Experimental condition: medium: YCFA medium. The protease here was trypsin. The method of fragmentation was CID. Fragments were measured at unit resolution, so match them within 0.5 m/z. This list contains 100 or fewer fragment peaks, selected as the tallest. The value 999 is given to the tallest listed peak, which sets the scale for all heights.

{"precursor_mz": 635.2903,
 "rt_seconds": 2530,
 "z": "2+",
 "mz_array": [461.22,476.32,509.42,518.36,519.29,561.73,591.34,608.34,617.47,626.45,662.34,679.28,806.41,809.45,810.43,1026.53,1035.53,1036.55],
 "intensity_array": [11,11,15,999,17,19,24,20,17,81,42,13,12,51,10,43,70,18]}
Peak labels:
y4: 476.32
y5 +D: 591.34
y6 +A: 662.34
y7 +F: 809.45
y9 +PE: 1035.53
y9++: 518.36
b4: 461.22
b5 +F: 608.34
p-H2O++: 626.45
y7 isotope: 810.43
y9 isotope: 1036.55
Possible identities:
#1 FSPEFADETAR, probability 0.99
Chemical formula: C56H80N14O20; Monoisotopic mass: 1268.5673 Da; Cleavages seen: 5 of 10; From protein: Phosphoglucomutase (SAMN02745229_04039, A0A1M6G7G0); Position in protein: 99-109; Protein's organism: Butyrivibrio fibrisolvens; Measured neutral mass: 1268.566 Da